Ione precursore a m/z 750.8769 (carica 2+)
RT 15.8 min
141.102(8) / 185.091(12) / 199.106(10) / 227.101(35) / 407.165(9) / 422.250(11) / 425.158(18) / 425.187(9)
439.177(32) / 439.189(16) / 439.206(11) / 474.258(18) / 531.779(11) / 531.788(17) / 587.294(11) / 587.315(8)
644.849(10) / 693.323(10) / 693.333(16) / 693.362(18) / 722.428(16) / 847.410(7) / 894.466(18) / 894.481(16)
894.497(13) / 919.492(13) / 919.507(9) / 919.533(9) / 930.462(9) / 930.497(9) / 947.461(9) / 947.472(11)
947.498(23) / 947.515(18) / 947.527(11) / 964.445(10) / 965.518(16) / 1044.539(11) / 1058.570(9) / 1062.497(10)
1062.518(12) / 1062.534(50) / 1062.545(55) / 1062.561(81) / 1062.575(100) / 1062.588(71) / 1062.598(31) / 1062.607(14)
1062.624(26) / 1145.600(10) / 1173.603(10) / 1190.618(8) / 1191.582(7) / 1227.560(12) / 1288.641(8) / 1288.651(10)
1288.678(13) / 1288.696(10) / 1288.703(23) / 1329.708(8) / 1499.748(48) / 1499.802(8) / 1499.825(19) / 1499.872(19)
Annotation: 894.48 [y10]; 965.52 [y11]; 1062.58 [y12]; 531.79 [y12(2+)]; 1191.58 [y13]; 1288.65 [y14]; 644.85 [y14(2+)]; 439.18 [b4]; 964.45 [b10]; 693.33 [b15(2+)]; 947.50 [y11-H2O]; 474.26 [y11-H2O(2+)]; 1044.54 [y12-H2O]; 1173.60 [y13-H2O]; 587.29 [y13-H2O(2+)]; 185.09 [a2]
Top candidate: PDPEPAGGSRPGPAVP
Confidence in the match: 0.90
Modified residues: none
Molecular formula: C65H101N19O22
Calculated monoisotopic mass: 1499.7369 Da
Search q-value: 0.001
Protein: CKLF-like MARVEL transmembrane domain-containing protein 3 (CMTM3, Q96MX0)
Species: Homo sapiens
Measured neutral mass: 1499.739 Da
Residues the ladder does not order: P1-D2, G7-R10, P11-V15

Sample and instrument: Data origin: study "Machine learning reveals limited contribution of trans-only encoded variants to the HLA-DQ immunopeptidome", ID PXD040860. The sample derives from Homo sapiens. Experimental condition: run type: fraction series; strain: IHW09043; material: HLA-homozygous B lymphoblastoid cells; medium: RPMI with 15% fetal bovine serum and sodium pyruvate; extract: HLA-DQ-bound peptides (SPVL3 antibody affinity eluate); fraction: RP-HPLC fraction 17. The peptides under study were measured in the absence of a protease digestion step. Instrument | TripleTOF 5600.